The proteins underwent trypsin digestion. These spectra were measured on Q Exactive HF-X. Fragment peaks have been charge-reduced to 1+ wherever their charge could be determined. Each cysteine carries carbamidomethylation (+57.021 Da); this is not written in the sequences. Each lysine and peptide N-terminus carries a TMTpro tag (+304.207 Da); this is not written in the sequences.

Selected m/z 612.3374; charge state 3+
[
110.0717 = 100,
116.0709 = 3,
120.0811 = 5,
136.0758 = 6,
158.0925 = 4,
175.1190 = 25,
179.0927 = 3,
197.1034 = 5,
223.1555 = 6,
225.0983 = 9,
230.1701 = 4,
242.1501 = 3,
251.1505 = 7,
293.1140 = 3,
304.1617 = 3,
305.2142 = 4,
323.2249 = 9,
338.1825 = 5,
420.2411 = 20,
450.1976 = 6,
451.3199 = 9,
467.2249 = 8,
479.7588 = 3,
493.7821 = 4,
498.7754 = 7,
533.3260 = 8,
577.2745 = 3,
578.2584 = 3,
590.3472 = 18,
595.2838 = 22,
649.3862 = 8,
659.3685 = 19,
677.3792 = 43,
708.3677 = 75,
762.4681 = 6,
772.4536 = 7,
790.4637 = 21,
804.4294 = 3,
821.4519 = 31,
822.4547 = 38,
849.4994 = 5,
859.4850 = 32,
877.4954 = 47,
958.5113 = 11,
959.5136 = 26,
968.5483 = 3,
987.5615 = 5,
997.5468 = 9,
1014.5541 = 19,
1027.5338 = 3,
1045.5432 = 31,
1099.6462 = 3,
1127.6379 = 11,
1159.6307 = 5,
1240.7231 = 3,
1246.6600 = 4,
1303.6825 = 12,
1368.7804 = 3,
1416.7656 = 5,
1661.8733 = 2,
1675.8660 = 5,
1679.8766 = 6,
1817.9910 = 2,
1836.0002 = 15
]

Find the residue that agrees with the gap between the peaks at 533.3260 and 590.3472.
For a gap of 57.0212, the match is glycine (G), with residue mass 57.0215.

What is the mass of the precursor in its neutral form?
The value is 1833.990 Da, the product of (m/z − 1.00728) and 3.

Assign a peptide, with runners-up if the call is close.
* DLGSLSHLLQYER [0.99]

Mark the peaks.
mz,ion
175.1190,y1
304.1617,y2
467.2249,y3
595.2838,y4
708.3677,y5
821.4519,y6
958.5113,y7
479.7588,y7^2
1045.5432,y8
420.2411,b1
533.3260,b2
590.3472,b3
677.3792,b4
790.4637,b5
877.4954,b6
1014.5541,b7
1127.6379,b8
1240.7231,b9
1368.7804,b10
158.0925,y1-17
450.1976,y3-17
577.2745,y4-18
578.2584,y4-17
804.4294,y6-17
1027.5338,y8-18
659.3685,b4-18
772.4536,b5-18
859.4850,b6-18
498.7754,b7-18^2
649.3862,a4
762.4681,a5
849.4994,a6
1099.6462,a8
197.1034,int SH-28
223.1555,int HL-28
225.0983,int SH
242.1501,int LQ
251.1505,int HL
293.1140,int YE
338.1825,int LSH
110.0717,H immonium
136.0758,Y immonium
305.2142,intact tag

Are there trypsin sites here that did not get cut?
No missed cleavages.